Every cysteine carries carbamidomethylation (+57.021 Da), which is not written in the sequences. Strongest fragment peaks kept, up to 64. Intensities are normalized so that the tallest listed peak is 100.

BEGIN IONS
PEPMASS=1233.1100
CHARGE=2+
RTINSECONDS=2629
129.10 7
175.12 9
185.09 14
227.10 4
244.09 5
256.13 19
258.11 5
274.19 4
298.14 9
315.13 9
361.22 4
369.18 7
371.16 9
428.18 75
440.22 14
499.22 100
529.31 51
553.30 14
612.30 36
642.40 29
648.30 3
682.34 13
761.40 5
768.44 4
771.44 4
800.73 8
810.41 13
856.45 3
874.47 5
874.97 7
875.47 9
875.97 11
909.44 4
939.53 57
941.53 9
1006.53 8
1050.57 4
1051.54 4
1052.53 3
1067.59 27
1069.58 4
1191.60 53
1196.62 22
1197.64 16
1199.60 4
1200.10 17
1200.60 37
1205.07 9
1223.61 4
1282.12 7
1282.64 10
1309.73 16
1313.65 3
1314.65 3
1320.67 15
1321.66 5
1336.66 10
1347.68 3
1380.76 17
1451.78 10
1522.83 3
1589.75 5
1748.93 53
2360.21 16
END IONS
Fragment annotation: 939.53 y9; 1748.93 y17; 529.31 y5; 642.40 y6; 1067.59 y10; 1196.62 y11; 256.13 int PAS; 1380.76 y13; 1309.73 y12; 553.30 int PEAAAL; 440.22 int PEAAA; 875.97 y17 2+ 2nd isotope; 1451.78 y14; 875.47 y17 2+ isotope; 175.12 y1; 315.13 int AADG; 298.14 int PEA; 874.97 y17 2+; 369.18 int PEAA; 258.11 int AAD; 244.09 int ADG; 274.19 y2; 1050.57 y10-NH3; 771.44 y7; 361.22 y3; 1522.83 y15
Call: M(ox)AAADGALPEAAALEQPAELPASVR
Conf.: 90%
Modified residues: oxidation on M1 | Elemental formula: C105H173N29O37S | Calculated mass: 2464.2268 Da | Error: -8.7 ppm | Protein: DNA repair protein complementing XP-A cells (XPA, P23025) | Species: Homo sapiens | Measured neutral mass: 2464.205 Da | Stretches of unproven order: M1-L8, P9-E10, P17-A18, P21-A22

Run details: Sample organism: Homo sapiens. Digestion of the proteins employed trypsin. Which fragmentation method? HCD.